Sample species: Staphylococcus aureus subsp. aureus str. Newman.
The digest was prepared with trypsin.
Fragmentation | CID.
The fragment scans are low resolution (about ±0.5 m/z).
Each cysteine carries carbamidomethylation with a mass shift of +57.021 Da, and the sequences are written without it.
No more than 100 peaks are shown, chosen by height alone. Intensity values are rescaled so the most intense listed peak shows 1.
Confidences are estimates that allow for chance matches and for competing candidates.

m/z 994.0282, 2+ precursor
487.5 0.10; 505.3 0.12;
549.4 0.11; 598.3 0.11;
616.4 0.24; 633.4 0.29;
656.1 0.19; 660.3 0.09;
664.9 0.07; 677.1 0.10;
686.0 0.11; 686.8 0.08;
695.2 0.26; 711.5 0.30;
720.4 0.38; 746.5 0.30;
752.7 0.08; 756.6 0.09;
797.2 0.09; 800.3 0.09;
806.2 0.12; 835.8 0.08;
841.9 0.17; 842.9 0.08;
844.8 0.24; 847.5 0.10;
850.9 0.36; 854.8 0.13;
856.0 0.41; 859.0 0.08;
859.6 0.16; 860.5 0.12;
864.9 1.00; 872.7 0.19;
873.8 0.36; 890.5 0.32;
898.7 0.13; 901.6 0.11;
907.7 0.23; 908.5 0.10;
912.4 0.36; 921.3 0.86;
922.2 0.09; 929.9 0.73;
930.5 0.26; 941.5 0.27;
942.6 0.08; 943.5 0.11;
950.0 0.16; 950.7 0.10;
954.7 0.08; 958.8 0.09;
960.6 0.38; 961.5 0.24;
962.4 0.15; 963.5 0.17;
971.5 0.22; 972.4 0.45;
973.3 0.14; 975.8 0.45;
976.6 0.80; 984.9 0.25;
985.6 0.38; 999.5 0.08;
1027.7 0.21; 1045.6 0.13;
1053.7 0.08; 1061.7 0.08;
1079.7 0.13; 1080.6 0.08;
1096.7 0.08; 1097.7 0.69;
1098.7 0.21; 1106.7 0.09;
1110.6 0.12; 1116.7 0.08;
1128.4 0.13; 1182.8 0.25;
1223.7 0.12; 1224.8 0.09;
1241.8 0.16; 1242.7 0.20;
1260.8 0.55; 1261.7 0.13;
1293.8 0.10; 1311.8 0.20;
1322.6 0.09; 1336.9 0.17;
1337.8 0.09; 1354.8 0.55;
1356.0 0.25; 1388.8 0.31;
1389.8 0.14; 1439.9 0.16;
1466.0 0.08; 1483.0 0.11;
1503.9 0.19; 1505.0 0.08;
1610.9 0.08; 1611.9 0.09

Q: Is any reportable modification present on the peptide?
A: No, there is none to report.

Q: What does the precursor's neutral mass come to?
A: 1986.042 Da, found by subtracting 1.00728 from the m/z and multiplying the difference by 2.

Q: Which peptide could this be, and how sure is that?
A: GAILEDKYHTLIQQTEK
Est. probability: 99%

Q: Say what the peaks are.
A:
921.3  b16++ or y15-H2O++
1097.7  y9+
1354.8  b12+
1260.8  y10+
960.6  y8+
873.8  y14++
890.5  b8+
1388.8  y11+
746.5  y6+
633.4  y5+
695.2  y11++
1356.0  b12+ isotope
961.5  y8+ isotope
616.4  y5-NH3+
1027.7  b9+
1098.7  y9+ isotope
1242.7  y10-H2O+
1503.9  y12+
1336.9  b12-H2O+
1241.8  b11+
859.6  y7+
1389.8  y11+ isotope
1261.7  y10+ isotope
1110.6  b10-H2O+
505.3  y4+
1223.7  b11-H2O+
1483.0  b13+
943.5  y8-NH3+
549.4  y9++
1611.9  b14+ isotope
1224.8  b11-H2O+ isotope
1505.0  y12+ isotope
752.7  y12++
1610.9  b14+

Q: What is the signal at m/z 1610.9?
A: The annotation at m/z 1610.9 is b14+, which stands for the first 14 residues (GAILEDKYHTLIQQ), charge 1+.